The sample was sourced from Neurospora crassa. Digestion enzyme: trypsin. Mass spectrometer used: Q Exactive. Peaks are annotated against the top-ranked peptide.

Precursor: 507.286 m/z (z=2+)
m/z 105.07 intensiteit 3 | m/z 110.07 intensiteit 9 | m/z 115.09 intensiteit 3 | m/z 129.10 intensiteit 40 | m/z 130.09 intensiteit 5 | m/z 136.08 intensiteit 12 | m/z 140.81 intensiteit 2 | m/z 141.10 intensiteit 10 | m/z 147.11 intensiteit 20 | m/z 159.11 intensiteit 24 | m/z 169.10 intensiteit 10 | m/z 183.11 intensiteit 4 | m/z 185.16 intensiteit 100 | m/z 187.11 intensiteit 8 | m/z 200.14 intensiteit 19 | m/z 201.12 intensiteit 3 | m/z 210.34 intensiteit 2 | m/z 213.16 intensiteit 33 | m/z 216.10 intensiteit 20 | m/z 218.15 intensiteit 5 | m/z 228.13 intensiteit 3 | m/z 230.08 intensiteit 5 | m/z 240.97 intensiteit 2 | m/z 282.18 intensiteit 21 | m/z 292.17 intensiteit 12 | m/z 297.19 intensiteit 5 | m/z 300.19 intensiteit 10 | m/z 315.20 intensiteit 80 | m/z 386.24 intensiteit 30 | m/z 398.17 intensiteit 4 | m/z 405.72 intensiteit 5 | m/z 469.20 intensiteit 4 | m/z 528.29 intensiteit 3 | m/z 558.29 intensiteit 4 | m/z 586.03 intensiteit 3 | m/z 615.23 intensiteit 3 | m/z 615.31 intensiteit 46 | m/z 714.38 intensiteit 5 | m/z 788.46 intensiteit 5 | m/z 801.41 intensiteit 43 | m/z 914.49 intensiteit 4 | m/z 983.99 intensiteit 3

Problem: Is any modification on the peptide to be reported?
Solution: No modification to report.

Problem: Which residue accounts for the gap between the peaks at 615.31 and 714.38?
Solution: The separation is 99.07, consistent with valine (V) at residue mass 99.07.

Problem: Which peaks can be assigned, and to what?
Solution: {"129.10": "y1-H2O", "130.09": "y1-NH3", "141.10": "int. AP-CO", "147.11": "y1", "159.11": "int. SV-CO", "169.10": "int. AP", "185.16": "a2", "187.11": "int. SV", "200.14": "y2-H2O", "201.12": "y2-NH3", "213.16": "b2", "218.15": "y2", "230.08": "int. GGD", "282.18": "b3-H2O", "297.19": "y3-H2O", "300.19": "b3", "315.20": "y3", "386.24": "y4", "558.29": "y6", "615.31": "y7", "714.38": "y8", "801.41": "y9", "914.49": "y10"}

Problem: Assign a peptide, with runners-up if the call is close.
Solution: VLSVGGDAPAK
Reliability: 0.99

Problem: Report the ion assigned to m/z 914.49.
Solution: m/z 914.49 is due to y10, that is, the last 10 residues (LSVGGDAPAK), charge 1+.